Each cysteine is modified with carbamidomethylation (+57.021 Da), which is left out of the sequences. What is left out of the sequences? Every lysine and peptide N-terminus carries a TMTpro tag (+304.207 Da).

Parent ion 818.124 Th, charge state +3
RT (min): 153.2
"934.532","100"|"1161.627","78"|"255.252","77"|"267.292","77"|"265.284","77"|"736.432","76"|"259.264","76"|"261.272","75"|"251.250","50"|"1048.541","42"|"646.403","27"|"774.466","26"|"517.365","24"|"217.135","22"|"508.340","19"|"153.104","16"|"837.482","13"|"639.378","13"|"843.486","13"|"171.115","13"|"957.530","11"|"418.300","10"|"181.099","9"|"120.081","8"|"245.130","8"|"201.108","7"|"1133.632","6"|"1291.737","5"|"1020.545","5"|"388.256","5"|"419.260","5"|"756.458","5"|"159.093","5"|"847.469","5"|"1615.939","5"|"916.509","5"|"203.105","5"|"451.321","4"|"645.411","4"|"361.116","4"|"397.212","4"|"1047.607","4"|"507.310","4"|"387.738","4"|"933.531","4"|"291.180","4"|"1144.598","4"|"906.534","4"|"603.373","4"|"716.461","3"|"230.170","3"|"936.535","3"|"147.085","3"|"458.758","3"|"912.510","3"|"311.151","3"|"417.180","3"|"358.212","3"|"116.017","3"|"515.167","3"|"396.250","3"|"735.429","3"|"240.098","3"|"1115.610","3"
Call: LVEQCNLPFLPTPMGK
Confidence in the match: very high, 99%
Alternative assignments: none close
Modified residues: only the fixed ones | Cleavages seen: 13 of 15 | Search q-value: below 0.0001 | Species: Cricetulus griseus | Order not shown by the fragments: C5-N6, P8-F9
Peak annotations: 120.081 = immonium F | 217.135 = int(PF-CO) | 245.130 = int(PF) | 358.212 = int(LPF) | 418.300 = b1 | 451.321 = y1 | 458.758 = y6-H2O^2+ | 508.340 = y2 | 517.365 = b2 | 639.378 = y3 | 646.403 = b3 | 736.432 = y4 | 756.458 = b4-H2O | 774.466 = b4 | 837.482 = y5 | 916.509 = y6-H2O | 934.532 = y6 | 1020.545 = a6 | 1047.607 = y7 | 1048.541 = b6 | 1133.632 = a7 | 1144.598 = b7-NH3 | 1161.627 = b7 | 1291.737 = y9

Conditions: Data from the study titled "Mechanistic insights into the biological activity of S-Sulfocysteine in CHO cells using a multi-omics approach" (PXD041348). Biological source: Cricetulus griseus. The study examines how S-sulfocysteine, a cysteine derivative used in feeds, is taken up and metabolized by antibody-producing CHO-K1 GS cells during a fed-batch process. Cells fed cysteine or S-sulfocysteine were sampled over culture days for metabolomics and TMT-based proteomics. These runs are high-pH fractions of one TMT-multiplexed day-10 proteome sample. Digest: trypsin. The data come from timsTOF Pro.